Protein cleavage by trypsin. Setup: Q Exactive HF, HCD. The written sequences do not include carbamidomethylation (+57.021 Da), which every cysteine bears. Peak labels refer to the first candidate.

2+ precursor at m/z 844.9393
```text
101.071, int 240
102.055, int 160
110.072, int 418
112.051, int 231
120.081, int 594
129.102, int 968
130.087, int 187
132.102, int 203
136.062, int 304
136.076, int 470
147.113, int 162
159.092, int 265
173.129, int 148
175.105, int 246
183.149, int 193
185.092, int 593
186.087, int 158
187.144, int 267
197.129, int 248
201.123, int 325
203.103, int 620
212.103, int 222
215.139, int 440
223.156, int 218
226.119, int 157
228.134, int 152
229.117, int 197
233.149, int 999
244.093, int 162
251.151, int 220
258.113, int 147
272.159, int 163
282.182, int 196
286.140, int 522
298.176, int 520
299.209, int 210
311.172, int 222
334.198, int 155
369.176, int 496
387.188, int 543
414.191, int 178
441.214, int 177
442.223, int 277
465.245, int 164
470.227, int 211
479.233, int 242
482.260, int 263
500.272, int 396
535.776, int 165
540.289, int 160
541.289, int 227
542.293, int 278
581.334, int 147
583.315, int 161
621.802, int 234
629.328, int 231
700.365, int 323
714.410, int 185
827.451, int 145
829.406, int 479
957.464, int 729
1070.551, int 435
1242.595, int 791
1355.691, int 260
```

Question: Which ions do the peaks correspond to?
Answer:
mz,ion
101.071,imm. Q
102.055,imm. E
132.102,y1+
215.139,y2-H2O+
233.149,y2+
282.182,b3-NH3+
286.140,internal LGD
299.209,b3+
334.198,y3+
387.188,internal GDLT
470.227,b9-H2O++
479.233,b9++
535.776,b10++
621.802,b12++
629.328,b6+
700.365,b7+
714.410,y7-H2O+
829.406,b8+
957.464,b9+
1070.551,b10+
1242.595,b12+
1355.691,b13+

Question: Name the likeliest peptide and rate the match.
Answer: KVASNEAEQLGDLTTL
Conf.: very high
Also possible: none

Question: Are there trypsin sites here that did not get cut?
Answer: Uncut after K1; total 1.

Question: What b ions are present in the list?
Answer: b3, b6, b7, b8, b9, b10, b12 and b13.